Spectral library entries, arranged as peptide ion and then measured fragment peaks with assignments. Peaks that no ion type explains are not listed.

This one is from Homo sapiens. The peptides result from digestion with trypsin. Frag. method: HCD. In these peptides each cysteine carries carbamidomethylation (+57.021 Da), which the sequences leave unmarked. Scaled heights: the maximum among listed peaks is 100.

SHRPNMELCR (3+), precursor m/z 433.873
* 102.0555 -> 15 "imm. E"
* 104.0534 -> 30 "imm. M"
* 110.0717 -> 31 "imm. H"
* 112.0872 -> 17 "imm. R-NH3"
* 133.0429 -> 14 "imm. C(cam)"
* 175.1191 -> 47 "y1"
* 191.1036 -> 12 "b3^2+"
* 197.1033 -> 16 "a2"
* 225.0981 -> 44 "b2"
* 296.6515 -> 34 "b5^2+"
* 318.1242 -> 12 "y2-NH3"
* 335.1497 -> 25 "y2"
* 362.1699 -> 11 "b6^2+"
* 381.1977 -> 15 "b3"
* 404.8627 -> 100 "y9^3+"
* 426.6940 -> 17 "b7^2+"
* 427.8686 -> 11 "prec-H2O^3+"
* 428.1991 -> 11 "prec-NH3^3+"
* 448.2343 -> 64 "y3"
* 529.7458 -> 19 "y8-NH3^2+"
* 538.2609 -> 91 "y8^2+"
* 559.2686 -> 13 "y4-H2O"
* 577.2782 -> 45 "y4"
* 592.2963 -> 35 "b5"
* 606.7905 -> 30 "y9^2+"
* 708.3214 -> 17 "y5"
* 919.4170 -> 16 "y7"
Probability correct: 99%

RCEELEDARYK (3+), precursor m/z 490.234
* 102.0556 -> 60 "imm. E"
* 129.1025 -> 37 "y1-H2O"
* 130.0865 -> 11 "y1-NH3"
* 147.1131 -> 15 "y1"
* 262.0862 -> 20 "internal CE-CO"
* 269.1613 -> 28 "y4^2+"
* 290.0803 -> 13 "internal CE"
* 317.1393 -> 16 "b2"
* 326.6730 -> 9 "y5^2+"
* 446.1832 -> 35 "b3"
* 537.3153 -> 37 "y4"
* 547.2291 -> 12 "a4"
* 575.2250 -> 100 "b4"
* 580.2614 -> 8 "b9^2+"
* 652.3419 -> 52 "y5"
* 763.3769 -> 18 "y6-H2O"
* 781.3837 -> 39 "y6"
* 932.3792 -> 13 "b7"
Probability correct: 99%

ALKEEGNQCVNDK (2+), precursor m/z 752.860
* 129.1026 -> 100 "y1-H2O"
* 130.0872 -> 7 "y1-NH3"
* 147.1133 -> 13 "y1"
* 157.1338 -> 17 "a2"
* 185.1290 -> 4 "b2"
* 240.1347 -> 8 "internal KE-H2O"
* 242.1865 -> 6 "internal LK"
* 244.1286 -> 2 "y2-H2O"
* 258.1454 -> 4 "internal KE"
* 262.1397 -> 9 "y2"
* 313.2237 -> 3 "b3"
* 359.1573 -> 4 "y3-NH3"
* 376.1830 -> 18 "y3"
* 424.2548 -> 5 "b4-H2O"
* 442.2673 -> 12 "b4"
* 475.2514 -> 7 "y4"
* 571.3077 -> 5 "b5"
* 635.2822 -> 10 "y5"
* 652.2852 -> 4 "y11-NH3^2+"
* 660.7949 -> 20 "y11^2+"
* 744.3461 -> 5 "prec-NH3^2+"
* 744.8525 -> 6 "prec-NH3^2+ isotope"
* 745.3214 -> 2 "y6-H2O"
* 763.3383 -> 5 "y6"
* 877.3845 -> 4 "y7"
* 934.4042 -> 19 "y8"
* 1045.4308 -> 3 "y9-H2O"
* 1046.4176 -> 3 "y9-NH3"
* 1063.4514 -> 18 "y9"
* 1174.4785 -> 7 "y10-H2O"
* 1175.4656 -> 7 "y10-NH3"
* 1192.4908 -> 24 "y10"
* 1243.5586 -> 2 "b11"
* 1320.6007 -> 6 "y11"
* 1358.5887 -> 3 "b12"
Probability correct: 99%